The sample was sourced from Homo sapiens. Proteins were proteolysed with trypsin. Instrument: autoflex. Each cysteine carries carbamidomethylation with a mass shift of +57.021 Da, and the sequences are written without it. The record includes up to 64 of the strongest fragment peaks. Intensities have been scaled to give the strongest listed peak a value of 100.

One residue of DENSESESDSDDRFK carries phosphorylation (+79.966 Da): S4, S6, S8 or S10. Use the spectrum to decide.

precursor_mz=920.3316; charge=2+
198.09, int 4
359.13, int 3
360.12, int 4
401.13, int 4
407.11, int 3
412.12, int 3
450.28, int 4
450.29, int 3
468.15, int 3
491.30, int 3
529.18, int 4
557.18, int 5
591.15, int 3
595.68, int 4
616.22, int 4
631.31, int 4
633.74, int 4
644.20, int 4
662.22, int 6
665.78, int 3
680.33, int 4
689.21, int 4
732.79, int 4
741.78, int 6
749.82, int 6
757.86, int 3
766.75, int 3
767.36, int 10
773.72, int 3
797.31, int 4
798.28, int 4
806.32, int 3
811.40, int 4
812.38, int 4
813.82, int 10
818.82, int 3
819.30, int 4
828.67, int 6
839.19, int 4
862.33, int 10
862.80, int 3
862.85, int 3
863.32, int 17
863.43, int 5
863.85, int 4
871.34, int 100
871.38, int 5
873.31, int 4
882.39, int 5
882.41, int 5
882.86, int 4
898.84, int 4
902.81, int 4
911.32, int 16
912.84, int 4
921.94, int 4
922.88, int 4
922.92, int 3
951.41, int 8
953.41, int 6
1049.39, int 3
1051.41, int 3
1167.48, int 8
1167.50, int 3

The site of modification is S8; the peptide is DENSESES(ph)DSDDRFK. With the modification on S8 there is a fit to b6 at 662.22 and y8 at 1049.39; with it on S6 there is not. The modification must be on S8, not on S10, to fit y6 at 767.36 and y7 at 882.39. Looking at b6 at 662.22 and y8 at 1049.39, the match is with S8, not with S4.

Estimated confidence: near certain, 98%
Annotation:
  450.29 y3
  680.33 y5
  767.36 y6
  882.39 y7
  1049.39 y8
  798.28 y13^2+
  862.80 y14^2+
  662.22 b6
  951.41 y8-H3PO4
  1167.48 y10-H3PO4
  813.82 y14-H3PO4^2+
  557.18 b5-H2O
  871.34 precursor-H3PO4^2+
  911.32 precursor-H2O^2+